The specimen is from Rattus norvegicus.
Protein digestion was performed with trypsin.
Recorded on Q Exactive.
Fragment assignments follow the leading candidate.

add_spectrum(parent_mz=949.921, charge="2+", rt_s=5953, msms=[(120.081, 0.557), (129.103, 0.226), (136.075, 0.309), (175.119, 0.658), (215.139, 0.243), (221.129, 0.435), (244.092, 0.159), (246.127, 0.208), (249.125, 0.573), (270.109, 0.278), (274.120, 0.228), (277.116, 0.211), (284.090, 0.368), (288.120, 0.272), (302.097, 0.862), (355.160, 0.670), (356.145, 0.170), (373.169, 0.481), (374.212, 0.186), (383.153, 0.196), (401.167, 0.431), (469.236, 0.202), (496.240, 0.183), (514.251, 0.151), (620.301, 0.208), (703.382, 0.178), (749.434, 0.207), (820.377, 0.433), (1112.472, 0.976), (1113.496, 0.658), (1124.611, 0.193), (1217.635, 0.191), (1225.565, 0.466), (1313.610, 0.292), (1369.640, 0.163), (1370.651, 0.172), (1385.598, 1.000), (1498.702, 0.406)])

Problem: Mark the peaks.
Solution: y10 = 1385.598; y8 = 1112.472; b3 = 302.097; y1 = 175.119; a4 = 373.169; y9 = 1225.565; y6 = 820.377; b4 = 401.167; b3-H2O = 284.090; Y immonium = 136.075; IC(+57.02) internal = 274.120; IC(+57.02)-CO internal = 246.127; y4 = 620.301; b4-H2O = 383.153; b5-H2O = 496.240; b5 = 514.251

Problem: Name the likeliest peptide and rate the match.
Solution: {"EGDVIC(+57.02)IYEAEMQWR": 0.99}

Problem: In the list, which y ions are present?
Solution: y1, y4, y6, y8, y9 and y10.

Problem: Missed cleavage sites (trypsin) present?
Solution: There are none.